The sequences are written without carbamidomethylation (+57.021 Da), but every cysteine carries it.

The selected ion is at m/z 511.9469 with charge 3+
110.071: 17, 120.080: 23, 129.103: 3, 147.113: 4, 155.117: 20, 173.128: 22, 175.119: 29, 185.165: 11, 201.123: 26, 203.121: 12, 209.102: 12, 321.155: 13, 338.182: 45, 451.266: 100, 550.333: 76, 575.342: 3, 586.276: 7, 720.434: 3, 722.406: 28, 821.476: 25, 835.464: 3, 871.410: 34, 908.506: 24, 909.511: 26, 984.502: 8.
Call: VMAHFLDGLVIYR, confident
Calculated monoisotopic mass: 1532.8174 Da | Species: Pseudomonas putida | Precursor neutral mass: 1532.819 Da | Order not fixed by the main ion series: V1-F5
Peak identities: 175.119 [y1], 338.182 [y2], 451.266 [y3], 550.333 [y4], 720.434 [y6], 835.464 [y7], 586.276 [b5], 871.410 [b8], 984.502 [b9], 321.155 [y2-NH3], 203.121 [a2], 209.102 [internal AH], 110.071 [Imm-H], 120.080 [Imm-F]

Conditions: The sample comes from Pseudomonas putida KT2440. Conditions of this sample: strain: PaW85 (KT2440 isogenic); material: whole cells; genotype: wild type; medium: M9 glucose + casamino acids; time: mid-log phase. Proteins were subjected to digestion with trypsin. Acquired on LTQ Orbitrap XL.